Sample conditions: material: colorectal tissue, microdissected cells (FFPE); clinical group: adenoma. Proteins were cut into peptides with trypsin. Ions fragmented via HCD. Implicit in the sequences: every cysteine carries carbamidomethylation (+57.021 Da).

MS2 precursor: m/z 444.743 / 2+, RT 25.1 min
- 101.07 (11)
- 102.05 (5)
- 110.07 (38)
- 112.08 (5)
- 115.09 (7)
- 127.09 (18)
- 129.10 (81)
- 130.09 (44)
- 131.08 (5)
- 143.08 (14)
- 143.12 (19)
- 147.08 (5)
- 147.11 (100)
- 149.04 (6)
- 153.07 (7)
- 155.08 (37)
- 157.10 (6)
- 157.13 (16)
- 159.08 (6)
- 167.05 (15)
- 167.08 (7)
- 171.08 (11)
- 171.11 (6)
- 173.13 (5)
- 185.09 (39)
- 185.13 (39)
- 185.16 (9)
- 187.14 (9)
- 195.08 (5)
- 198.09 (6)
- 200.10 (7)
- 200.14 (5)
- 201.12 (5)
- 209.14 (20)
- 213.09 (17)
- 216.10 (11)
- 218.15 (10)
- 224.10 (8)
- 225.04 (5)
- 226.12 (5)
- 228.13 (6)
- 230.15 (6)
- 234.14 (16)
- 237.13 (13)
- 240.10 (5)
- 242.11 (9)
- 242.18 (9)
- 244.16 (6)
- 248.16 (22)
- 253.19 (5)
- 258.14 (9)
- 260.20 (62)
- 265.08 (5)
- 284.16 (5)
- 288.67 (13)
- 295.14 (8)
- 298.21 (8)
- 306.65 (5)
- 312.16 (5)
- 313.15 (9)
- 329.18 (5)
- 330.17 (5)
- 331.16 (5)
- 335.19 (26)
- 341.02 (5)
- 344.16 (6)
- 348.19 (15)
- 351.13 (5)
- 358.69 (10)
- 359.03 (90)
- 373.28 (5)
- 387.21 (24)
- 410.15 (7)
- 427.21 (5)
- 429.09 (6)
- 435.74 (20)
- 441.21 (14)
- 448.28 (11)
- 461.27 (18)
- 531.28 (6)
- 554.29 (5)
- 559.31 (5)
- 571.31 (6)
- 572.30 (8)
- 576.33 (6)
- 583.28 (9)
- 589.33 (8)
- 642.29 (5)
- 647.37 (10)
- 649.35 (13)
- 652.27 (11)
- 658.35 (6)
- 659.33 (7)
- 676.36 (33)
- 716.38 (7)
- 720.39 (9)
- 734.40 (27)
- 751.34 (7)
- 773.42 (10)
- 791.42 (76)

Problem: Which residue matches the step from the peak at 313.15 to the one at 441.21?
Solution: Gap: 128.06 | Match: glutamine (Q) | Residue mass: 128.06

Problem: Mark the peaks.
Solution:
m/z 147.11: y1
m/z 248.16: y2
m/z 335.19: y3
m/z 448.28: y4
m/z 576.33: y5
m/z 288.67: y5²⁺
m/z 647.37: y6
m/z 734.40: y7
m/z 791.42: y8
m/z 155.08: b2
m/z 242.11: b3
m/z 313.15: b4
m/z 441.21: b5
m/z 554.29: b6
m/z 129.10: y1-H2O
m/z 130.09: y1-NH3
m/z 230.15: y2-H2O
m/z 773.42: y8-H2O
m/z 387.21: y8-H2O²⁺
m/z 224.10: b3-H2O
m/z 295.14: b4-H2O
m/z 127.09: a2
m/z 435.74: precursor-H2O²⁺
m/z 198.09: internal GSA-H2O
m/z 216.10: internal GSA
m/z 329.18: internal QIS
m/z 344.16: internal GSAQ
m/z 101.07: Imm-Q

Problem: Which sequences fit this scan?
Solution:
1. PGSAQISTK [firm]

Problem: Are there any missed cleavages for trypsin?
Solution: No missed cleavages.